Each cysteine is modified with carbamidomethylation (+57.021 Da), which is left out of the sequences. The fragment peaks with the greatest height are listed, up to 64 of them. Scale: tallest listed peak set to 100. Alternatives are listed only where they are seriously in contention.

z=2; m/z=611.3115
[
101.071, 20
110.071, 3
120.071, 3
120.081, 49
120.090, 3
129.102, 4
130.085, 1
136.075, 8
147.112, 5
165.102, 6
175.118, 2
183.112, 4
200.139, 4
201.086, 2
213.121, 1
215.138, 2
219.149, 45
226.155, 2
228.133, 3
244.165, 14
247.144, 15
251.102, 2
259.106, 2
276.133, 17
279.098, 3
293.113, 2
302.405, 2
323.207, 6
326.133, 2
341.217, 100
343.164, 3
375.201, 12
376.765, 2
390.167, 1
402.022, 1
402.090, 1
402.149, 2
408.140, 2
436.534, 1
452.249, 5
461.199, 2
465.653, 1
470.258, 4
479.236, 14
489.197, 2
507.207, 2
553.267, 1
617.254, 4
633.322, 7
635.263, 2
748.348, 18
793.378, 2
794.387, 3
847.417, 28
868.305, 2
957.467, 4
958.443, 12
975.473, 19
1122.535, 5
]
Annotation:
y3: 341.22
immonium F: 120.08
a2: 219.15
y7: 847.42
immonium Q: 101.07
y8: 975.47
y6: 748.35
int. FQ: 276.13
b2: 247.14
y2: 244.17
y8-H2O++: 479.24
y8-NH3: 958.44
b3: 375.20
immonium Y: 136.08
y5: 633.32
y3-H2O: 323.21
y9: 1122.54
y4-H2O: 452.25
y1: 147.11
y1-H2O: 129.10
y8-H2O: 957.47
int. QV-CO: 200.14
y4: 470.26
int. DY: 279.10
int. QVD: 343.16
int. QV: 228.13
int. DYE: 408.14
int. VDYE: 507.21
int. YE: 293.11
y2-H2O: 226.16
int. DY-CO: 251.10
y1-NH3: 130.09
y9-NH3++: 553.27
int. YEP: 390.17
Peptide: VFQVDYEPPK - very high, 99%
Formula: C58H84N12O17 | Calculated mass: 1220.6077 Da | Precursor error: +0.6 ppm | Explained intensity: 88% | Backbone bonds with an ion: 9 of 9 | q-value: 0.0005 | Order taken from the database: none

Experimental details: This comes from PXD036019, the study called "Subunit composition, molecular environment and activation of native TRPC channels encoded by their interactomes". The study's record names Mus musculus and Rattus norvegicus. Brain plasma membrane-enriched fractions solubilised in ComplexioLyte CL-47 or CL-91; anti-TRPC antibody affinity purification on Dynabeads; SDS-PAGE, lanes split at 50 kDa, in-gel tryptic digest; nanoLC C18, positive-mode DDA on LTQ Orbitrap XL or Q Exactive HF-X. Proteins were subjected to digestion with trypsin.